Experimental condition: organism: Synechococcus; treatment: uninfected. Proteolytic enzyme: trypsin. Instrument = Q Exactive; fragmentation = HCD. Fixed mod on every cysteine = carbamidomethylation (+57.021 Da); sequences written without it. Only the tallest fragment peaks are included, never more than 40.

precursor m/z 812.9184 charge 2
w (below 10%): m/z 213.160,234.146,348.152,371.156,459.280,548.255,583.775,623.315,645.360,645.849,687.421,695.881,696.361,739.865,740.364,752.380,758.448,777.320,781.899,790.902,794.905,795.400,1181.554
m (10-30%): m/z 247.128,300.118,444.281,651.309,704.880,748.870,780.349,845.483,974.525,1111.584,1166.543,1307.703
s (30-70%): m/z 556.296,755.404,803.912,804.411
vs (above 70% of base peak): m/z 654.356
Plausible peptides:
#1 DTTPVHESASRPLSK	secure, 99%
Formula: C68H113N21O25 | Monoisotopic mass: 1623.8216 Da | Mass error: +0.4 ppm | Backbone bonds with an ion: 11 of 14 | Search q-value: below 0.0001 | Precursor neutral mass: 1623.822 Da
Matched peaks: 234.146 -> y2; 300.118 -> b3-H2O; 444.281 -> y4; 556.296 -> y10^2; 623.315 -> a6; 645.849 -> y12-NH3^2; 651.309 -> b6; 654.356 -> y12^2; 687.421 -> y6; 695.881 -> y13-H2O^2; 704.880 -> y13^2; 739.865 -> b14^2; 740.364 -> b14^2+i; 755.404 -> y14^2; 758.448 -> y7; 780.349 -> b7; 803.912 -> parent-H2O^2; 804.411 -> parent-NH3^2; 845.483 -> y8; 974.525 -> y9; 1111.584 -> y10; 1181.554 -> b11; 1307.703 -> y12